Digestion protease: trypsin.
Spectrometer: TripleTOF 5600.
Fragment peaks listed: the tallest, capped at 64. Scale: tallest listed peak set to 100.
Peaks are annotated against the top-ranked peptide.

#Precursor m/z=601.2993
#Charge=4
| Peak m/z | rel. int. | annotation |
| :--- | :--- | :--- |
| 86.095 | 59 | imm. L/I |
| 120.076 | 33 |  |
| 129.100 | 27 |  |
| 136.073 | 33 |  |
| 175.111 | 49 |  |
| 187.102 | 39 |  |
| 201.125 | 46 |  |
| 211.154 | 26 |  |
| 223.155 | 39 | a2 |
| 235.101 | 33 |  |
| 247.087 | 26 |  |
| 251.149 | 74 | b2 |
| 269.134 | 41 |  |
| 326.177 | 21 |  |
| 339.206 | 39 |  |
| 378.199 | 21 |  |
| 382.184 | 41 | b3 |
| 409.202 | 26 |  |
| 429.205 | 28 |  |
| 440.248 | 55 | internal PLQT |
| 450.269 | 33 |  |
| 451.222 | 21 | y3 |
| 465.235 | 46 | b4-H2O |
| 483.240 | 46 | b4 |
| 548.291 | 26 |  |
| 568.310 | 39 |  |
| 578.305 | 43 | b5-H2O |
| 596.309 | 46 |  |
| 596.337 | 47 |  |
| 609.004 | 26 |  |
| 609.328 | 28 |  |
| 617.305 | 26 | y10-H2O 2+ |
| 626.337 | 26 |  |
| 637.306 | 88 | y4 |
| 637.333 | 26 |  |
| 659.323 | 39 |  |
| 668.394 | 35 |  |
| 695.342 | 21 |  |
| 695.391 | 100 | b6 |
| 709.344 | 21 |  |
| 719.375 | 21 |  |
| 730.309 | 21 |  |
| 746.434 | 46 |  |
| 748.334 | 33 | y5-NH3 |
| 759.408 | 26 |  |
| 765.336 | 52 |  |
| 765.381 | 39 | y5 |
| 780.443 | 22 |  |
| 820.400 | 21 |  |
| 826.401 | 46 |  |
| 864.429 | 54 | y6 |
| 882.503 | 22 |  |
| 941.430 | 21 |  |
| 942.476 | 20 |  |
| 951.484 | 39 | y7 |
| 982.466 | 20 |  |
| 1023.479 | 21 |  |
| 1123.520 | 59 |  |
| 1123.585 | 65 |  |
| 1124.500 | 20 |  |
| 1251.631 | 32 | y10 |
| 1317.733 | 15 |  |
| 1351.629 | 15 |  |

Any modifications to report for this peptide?
None to report.

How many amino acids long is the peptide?
Residues: 20.

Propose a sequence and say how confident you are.
HLMTLVMDPLQTASVQWFER
Conf.: 0.99

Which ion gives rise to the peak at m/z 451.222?
Assignment for m/z 451.222: y3, i.e. the last 3 residues (FER), charge 1+.

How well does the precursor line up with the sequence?
Theoretical m/z 601.3053; mass error -10.0 ppm.

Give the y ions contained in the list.
y3, y4, y5, y6, y7 and y10.